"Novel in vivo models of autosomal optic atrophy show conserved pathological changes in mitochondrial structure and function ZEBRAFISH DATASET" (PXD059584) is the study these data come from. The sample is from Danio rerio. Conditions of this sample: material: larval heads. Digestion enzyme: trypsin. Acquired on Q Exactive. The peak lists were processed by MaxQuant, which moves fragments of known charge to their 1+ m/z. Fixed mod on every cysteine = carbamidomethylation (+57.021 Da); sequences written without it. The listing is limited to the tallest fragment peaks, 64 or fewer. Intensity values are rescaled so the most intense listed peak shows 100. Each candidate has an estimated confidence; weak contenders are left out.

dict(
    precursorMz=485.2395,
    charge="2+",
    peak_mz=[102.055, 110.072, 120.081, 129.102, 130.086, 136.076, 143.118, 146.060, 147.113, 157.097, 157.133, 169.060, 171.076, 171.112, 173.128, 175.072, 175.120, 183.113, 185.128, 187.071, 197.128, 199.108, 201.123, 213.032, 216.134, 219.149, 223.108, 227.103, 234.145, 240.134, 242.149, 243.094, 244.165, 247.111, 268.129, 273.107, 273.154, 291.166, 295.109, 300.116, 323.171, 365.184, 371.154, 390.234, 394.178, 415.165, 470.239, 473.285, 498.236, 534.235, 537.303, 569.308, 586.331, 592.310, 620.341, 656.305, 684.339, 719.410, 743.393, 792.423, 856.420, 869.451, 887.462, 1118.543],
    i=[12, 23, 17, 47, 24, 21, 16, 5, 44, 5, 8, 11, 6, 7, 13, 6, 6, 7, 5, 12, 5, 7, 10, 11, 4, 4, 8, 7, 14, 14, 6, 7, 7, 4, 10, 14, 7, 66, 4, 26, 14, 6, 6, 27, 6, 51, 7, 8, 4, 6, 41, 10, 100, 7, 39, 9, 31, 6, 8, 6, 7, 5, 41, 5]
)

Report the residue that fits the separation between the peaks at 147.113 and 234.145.
A difference of 87.032 is observed; it matches serine (S), residue mass 87.032.

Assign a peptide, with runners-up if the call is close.
EGVM[Oxidation]FVGSK (prob. 0.99)

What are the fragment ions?
147.11 (y1), 234.15 (y2), 291.17 (y3), 390.23 (y4), 537.30 (y5), 684.34 (y6), 187.07 (b2), 129.10 (y1-H2O), 130.09 (y1-NH3), 216.13 (y2-H2O), 273.15 (y3-H2O), 620.34 (y6-CH4SO), 719.41 (y7-CH4SO), 169.06 (b2-H2O), 268.13 (b3-H2O), 415.17 (b4-H2O), 102.06 (a1), 394.18 (internal VM[Oxidation]F), 120.08 (immonium F)

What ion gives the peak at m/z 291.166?
It is y3 at m/z 291.166: the last 3 residues (GSK), charge 1+.